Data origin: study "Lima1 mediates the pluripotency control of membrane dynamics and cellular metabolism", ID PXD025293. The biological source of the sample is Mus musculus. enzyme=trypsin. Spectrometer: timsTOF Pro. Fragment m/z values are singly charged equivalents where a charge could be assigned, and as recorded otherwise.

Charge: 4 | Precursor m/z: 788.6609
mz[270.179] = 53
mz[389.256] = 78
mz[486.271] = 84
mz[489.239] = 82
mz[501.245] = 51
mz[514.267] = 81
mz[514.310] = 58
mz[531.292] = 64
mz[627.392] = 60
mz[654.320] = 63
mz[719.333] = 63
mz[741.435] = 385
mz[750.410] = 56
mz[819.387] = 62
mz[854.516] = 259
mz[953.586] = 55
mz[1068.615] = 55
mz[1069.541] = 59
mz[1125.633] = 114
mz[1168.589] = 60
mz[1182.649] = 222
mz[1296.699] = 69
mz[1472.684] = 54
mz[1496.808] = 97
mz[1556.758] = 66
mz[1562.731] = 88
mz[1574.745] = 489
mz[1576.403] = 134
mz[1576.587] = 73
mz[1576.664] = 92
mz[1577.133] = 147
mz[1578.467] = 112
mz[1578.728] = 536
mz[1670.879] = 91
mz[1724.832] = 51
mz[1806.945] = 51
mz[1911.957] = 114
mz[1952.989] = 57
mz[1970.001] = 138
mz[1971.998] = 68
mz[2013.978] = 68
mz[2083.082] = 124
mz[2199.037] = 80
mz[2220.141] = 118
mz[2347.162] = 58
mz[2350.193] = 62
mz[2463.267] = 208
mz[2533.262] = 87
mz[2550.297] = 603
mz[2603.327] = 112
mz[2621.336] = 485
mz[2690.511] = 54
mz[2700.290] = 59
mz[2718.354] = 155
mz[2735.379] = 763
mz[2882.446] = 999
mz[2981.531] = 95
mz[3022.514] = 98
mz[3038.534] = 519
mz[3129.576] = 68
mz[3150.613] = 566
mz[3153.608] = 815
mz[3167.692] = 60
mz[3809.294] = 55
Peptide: IGVFNASVGSHLGQNSSSLNGGDVINLRPNK (almost certain, 99%)
PTMs: none
Theoretical neutral mass: 3150.6170 Da
Mass error: -0.8 ppm
Share of listed intensity explained: 55%
Protein: Ras-related protein Rab-23 (Rab23, P35288)
Order not shown by the fragments: V8-S10, L12-N15, S18-L19, N20-G21, R28-K31
Interpreted peaks:
ion	m/z
b3	270.179
b5-NH3	514.267
y4	514.310
b5	531.292
y5	627.392
y6	741.435
y7	854.516
y8	953.586
y9	1068.615
b11	1069.541
y10	1125.633
y12	1296.699
y14	1496.808
y16	1670.879
b18-H2O	1724.832
y19-NH3	1952.989
y20	2083.082
b23	2199.037
y21	2220.141
y23-NH3	2347.162
y24	2463.267
y25-NH3	2533.262
y25	2550.297
y26-H2O	2603.327
y26	2621.336
y27-NH3	2718.354
y27	2735.379
y28	2882.446
y29	2981.531
y30	3038.534